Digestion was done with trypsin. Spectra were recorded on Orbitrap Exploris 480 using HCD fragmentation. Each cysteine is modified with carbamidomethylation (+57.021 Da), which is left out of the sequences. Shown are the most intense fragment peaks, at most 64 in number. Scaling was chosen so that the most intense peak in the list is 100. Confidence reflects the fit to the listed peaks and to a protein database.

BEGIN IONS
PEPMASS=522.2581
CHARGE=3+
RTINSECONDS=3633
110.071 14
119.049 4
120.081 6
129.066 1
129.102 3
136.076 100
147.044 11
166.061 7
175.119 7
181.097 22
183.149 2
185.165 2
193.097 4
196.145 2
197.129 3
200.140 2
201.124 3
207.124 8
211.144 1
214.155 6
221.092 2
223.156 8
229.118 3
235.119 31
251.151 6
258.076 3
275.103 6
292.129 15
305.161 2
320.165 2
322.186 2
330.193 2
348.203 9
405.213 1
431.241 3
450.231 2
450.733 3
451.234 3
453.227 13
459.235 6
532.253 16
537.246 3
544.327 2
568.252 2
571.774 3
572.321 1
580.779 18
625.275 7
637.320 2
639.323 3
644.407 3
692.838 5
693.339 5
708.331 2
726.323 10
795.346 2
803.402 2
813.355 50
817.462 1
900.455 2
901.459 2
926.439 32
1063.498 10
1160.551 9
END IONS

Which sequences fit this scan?
YQIPHISTGDMFR [firm]

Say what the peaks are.
* 110.071 = imm. H
* 120.081 = imm. F
* 136.076 = imm. Y
* 175.119 = y1
* 183.149 = int IP-CO
* 201.124 = int IS
* 207.124 = int PH-CO
* 211.144 = int IP
* 223.156 = int HI-CO
* 235.119 = int PH
* 251.151 = int HI
* 275.103 = b2-NH3
* 292.129 = b2
* 305.161 = y2-NH3
* 320.165 = b5 2+
* 322.186 = y2
* 348.203 = int IPH
* 405.213 = b3
* 453.227 = y3
* 532.253 = y9 2+
* 568.252 = y4
* 571.774 = y10-H2O 2+
* 580.779 = y10 2+
* 625.275 = y5
* 637.320 = y11 2+
* 639.323 = b5
* 692.838 = y12-NH3 2+
* 693.339 = y12-NH3 2+ 13C
* 726.323 = y6
* 795.346 = y7-H2O
* 813.355 = y7
* 926.439 = y8
* 1063.498 = y9
* 1160.551 = y10

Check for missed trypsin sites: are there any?
There are none.

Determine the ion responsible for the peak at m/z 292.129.
Peak m/z 292.129 -> b2: the first 2 residues (YQ), charge 1+.

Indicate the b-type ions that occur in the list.
b2, b3 and b5.

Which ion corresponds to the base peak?
mz=136.076; ion=imm. Y; description=the immonium ion of tyrosine